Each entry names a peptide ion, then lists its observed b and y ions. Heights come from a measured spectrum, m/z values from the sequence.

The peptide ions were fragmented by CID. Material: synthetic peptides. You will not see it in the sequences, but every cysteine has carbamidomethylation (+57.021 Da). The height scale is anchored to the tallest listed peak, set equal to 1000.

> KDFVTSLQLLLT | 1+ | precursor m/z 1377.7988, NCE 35
MZ 490.266 INT 10 (b4)
MZ 591.314 INT 20 (b5)
MZ 791.430 INT 40 (b7)
MZ 919.488 INT 80 (b8)
MZ 987.608 INT 20 (y9)
MZ 1032.572 INT 180 (b9)
MZ 1145.656 INT 590 (b10)
MZ 1258.741 INT 1000 (b11)

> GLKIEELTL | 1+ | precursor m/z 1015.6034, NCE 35
MZ 412.292 INT 80 (b4)
MZ 541.334 INT 140 (b5)
MZ 670.377 INT 240 (b6)
MZ 717.403 INT 30 (y6)
MZ 783.461 INT 860 (b7)
MZ 845.498 INT 70 (y7)
MZ 884.509 INT 1000 (b8)

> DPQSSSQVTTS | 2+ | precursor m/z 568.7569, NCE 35
MZ 207.098 INT 208 (y2)
MZ 308.145 INT 375 (y3)
MZ 407.214 INT 125 (y4)
MZ 428.178 INT 83 (b4)
MZ 515.210 INT 333 (b5)
MZ 535.272 INT 125 (y5)
MZ 602.242 INT 83 (b6)
MZ 622.304 INT 250 (y6)
MZ 709.336 INT 83 (y7)
MZ 730.300 INT 250 (b7)
MZ 796.368 INT 83 (y8)
MZ 829.369 INT 1000 (b8)
MZ 930.416 INT 750 (b9)
MZ 1031.464 INT 83 (b10)

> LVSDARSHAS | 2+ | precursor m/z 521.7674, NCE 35
MZ 177.087 INT 20 (y2)
MZ 213.160 INT 150 (b2)
MZ 300.192 INT 30 (b3)
MZ 314.662 INT 70 (y6²⁺)
MZ 372.175 INT 30 (y7²⁺)
MZ 401.178 INT 30 (y4)
MZ 415.219 INT 450 (b4)
MZ 433.728 INT 430 (b8²⁺)
MZ 465.225 INT 150 (y9²⁺)
MZ 469.246 INT 1000 (b9²⁺)
MZ 486.256 INT 40 (b5)
MZ 557.279 INT 40 (y5)
MZ 628.316 INT 190 (y6)
MZ 642.357 INT 50 (b6)
MZ 729.389 INT 40 (b7)
MZ 743.343 INT 70 (y7)
MZ 830.375 INT 860 (y8)
MZ 866.448 INT 100 (b8)
MZ 929.444 INT 10 (y9)

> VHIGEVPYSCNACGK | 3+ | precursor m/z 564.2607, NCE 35
MZ 204.134 INT 30 (y2)
MZ 237.135 INT 70 (b2)
MZ 318.179 INT 30 (b6²⁺)
MZ 350.219 INT 40 (b3)
MZ 355.141 INT 50 (y6²⁺)
MZ 364.165 INT 70 (y3)
MZ 366.706 INT 220 (b7²⁺)
MZ 398.657 INT 240 (y7²⁺)
MZ 435.202 INT 70 (y4)
MZ 448.237 INT 150 (b8²⁺)
MZ 491.753 INT 180 (b9²⁺)
MZ 528.716 INT 1000 (y9²⁺)
MZ 536.283 INT 130 (b5)
MZ 549.245 INT 150 (y5)
MZ 571.769 INT 10 (b10²⁺)
MZ 578.250 INT 50 (y10²⁺)
MZ 628.790 INT 60 (b11²⁺)
MZ 635.351 INT 730 (b6)
MZ 664.309 INT 100 (b12²⁺)
MZ 671.282 INT 10 (y12²⁺)
MZ 709.276 INT 220 (y6)
MZ 727.824 INT 50 (y13²⁺)
MZ 732.404 INT 30 (b7)
MZ 744.324 INT 150 (b13²⁺)
MZ 772.835 INT 40 (b14²⁺)
MZ 796.308 INT 350 (y7)
MZ 895.467 INT 150 (b8)
MZ 959.371 INT 80 (y8)
MZ 982.499 INT 30 (b9)
MZ 1056.424 INT 40 (y9)

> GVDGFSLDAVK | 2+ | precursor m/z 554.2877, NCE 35
MZ 157.097 INT 10 (b2)
MZ 246.181 INT 30 (y2)
MZ 272.124 INT 120 (b3)
MZ 317.218 INT 50 (y3)
MZ 329.146 INT 50 (b4)
MZ 432.245 INT 170 (y4)
MZ 476.214 INT 660 (b5)
MZ 525.777 INT 10 (y10²⁺)
MZ 545.329 INT 640 (y5)
MZ 563.246 INT 40 (b6)
MZ 632.361 INT 800 (y6)
MZ 676.330 INT 90 (b7)
MZ 779.430 INT 260 (y7)
MZ 791.357 INT 70 (b8)
MZ 836.451 INT 340 (y8)
MZ 862.394 INT 60 (b9)
MZ 951.478 INT 1000 (y9)
MZ 961.463 INT 280 (b10)

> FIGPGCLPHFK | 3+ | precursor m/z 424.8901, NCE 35
MZ 261.160 INT 100 (b2)
MZ 318.181 INT 10 (b3)
MZ 478.245 INT 60 (y8²⁺)
MZ 506.755 INT 1000 (y9²⁺)
MZ 528.293 INT 30 (y4)
MZ 563.779 INT 20 (b10²⁺)

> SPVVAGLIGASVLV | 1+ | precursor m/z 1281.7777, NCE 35
MZ 624.372 INT 132 (b7)
MZ 658.413 INT 19 (y7)
MZ 737.456 INT 340 (b8)
MZ 794.477 INT 113 (b9)
MZ 865.514 INT 887 (b10)
MZ 952.546 INT 170 (b11)
MZ 1051.615 INT 415 (b12)
MZ 1164.699 INT 1000 (b13)

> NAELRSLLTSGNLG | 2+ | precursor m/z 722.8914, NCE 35
MZ 315.130 INT 10 (b3)
MZ 360.188 INT 30 (y4)
MZ 447.220 INT 60 (y5)
MZ 548.267 INT 160 (y6)
MZ 571.812 INT 10 (b11²⁺)
MZ 584.315 INT 50 (b5)
MZ 628.833 INT 160 (b12²⁺)
MZ 630.351 INT 30 (y12²⁺)
MZ 661.352 INT 100 (y7)
MZ 665.870 INT 20 (y13²⁺)
MZ 671.347 INT 100 (b6)
MZ 685.375 INT 1000 (b13²⁺)
MZ 784.431 INT 150 (b7)
MZ 861.468 INT 30 (y9)
MZ 897.515 INT 390 (b8)
MZ 998.563 INT 240 (b9)
MZ 1017.569 INT 30 (y10)
MZ 1085.595 INT 90 (b10)
MZ 1130.653 INT 30 (y11)
MZ 1142.616 INT 20 (b11)
MZ 1256.659 INT 20 (b12)

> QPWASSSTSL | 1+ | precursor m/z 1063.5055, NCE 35
MZ 320.182 INT 37 (y3)
MZ 412.198 INT 111 (b3)
MZ 483.235 INT 222 (b4)
MZ 494.246 INT 111 (y5)
MZ 570.267 INT 222 (b5)
MZ 581.278 INT 333 (y6)
MZ 652.315 INT 481 (y7)
MZ 657.299 INT 185 (b6)
MZ 744.331 INT 259 (b7)
MZ 838.394 INT 963 (y8)
MZ 845.379 INT 556 (b8)
MZ 932.411 INT 1000 (b9)
MZ 935.447 INT 185 (y9)

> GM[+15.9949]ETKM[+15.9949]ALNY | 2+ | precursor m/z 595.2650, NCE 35
MZ 182.081 INT 50 (y1)
MZ 205.064 INT 30 (b2)
MZ 296.124 INT 300 (y2)
MZ 334.107 INT 30 (b3)
MZ 391.165 INT 20 (b7²⁺)
MZ 409.208 INT 50 (y3)
MZ 435.154 INT 50 (b4)
MZ 447.707 INT 100 (b8²⁺)
MZ 480.245 INT 30 (y4)
MZ 493.237 INT 20 (y8²⁺)
MZ 504.728 INT 1000 (b9²⁺)
MZ 563.249 INT 210 (b5)
MZ 566.754 INT 10 (y9²⁺)
MZ 627.281 INT 30 (y5)
MZ 710.285 INT 40 (b6)
MZ 755.376 INT 50 (y6)
MZ 781.322 INT 110 (b7)
MZ 856.423 INT 50 (y7)
MZ 894.406 INT 630 (b8)
MZ 985.466 INT 80 (y8)
MZ 1008.449 INT 90 (b9)

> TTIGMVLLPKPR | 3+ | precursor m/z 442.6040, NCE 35
MZ 175.119 INT 76 (y1)
MZ 203.103 INT 189 (b2)
MZ 305.705 INT 38 (y5²⁺)
MZ 477.302 INT 38 (y8²⁺)
MZ 497.319 INT 38 (y4)
MZ 505.813 INT 717 (y9²⁺)
MZ 562.355 INT 1000 (y10²⁺)
MZ 612.878 INT 57 (y11²⁺)

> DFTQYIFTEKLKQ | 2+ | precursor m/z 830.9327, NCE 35
MZ 263.103 INT 40 (b2)
MZ 275.171 INT 100 (y2)
MZ 364.150 INT 70 (b3)
MZ 388.255 INT 100 (y3)
MZ 492.209 INT 60 (b4)
MZ 503.800 INT 20 (y8²⁺)
MZ 516.350 INT 220 (y4)
MZ 585.332 INT 30 (y9²⁺)
MZ 637.309 INT 120 (b10²⁺)
MZ 645.393 INT 160 (y5)
MZ 649.361 INT 90 (y10²⁺)
MZ 655.272 INT 410 (b5)
MZ 699.885 INT 370 (y11²⁺)
MZ 746.441 INT 400 (y6)
MZ 757.898 INT 60 (b12²⁺)
MZ 768.356 INT 270 (b6)
MZ 773.419 INT 470 (y12²⁺)
MZ 893.509 INT 1000 (y7)
MZ 915.425 INT 120 (b7)
MZ 1006.593 INT 650 (y8)
MZ 1016.472 INT 80 (b8)
MZ 1145.515 INT 110 (b9)
MZ 1169.656 INT 470 (y9)
MZ 1273.610 INT 70 (b10)
MZ 1297.715 INT 80 (y10)
MZ 1386.694 INT 710 (b11)
MZ 1398.763 INT 30 (y11)
MZ 1514.789 INT 250 (b12)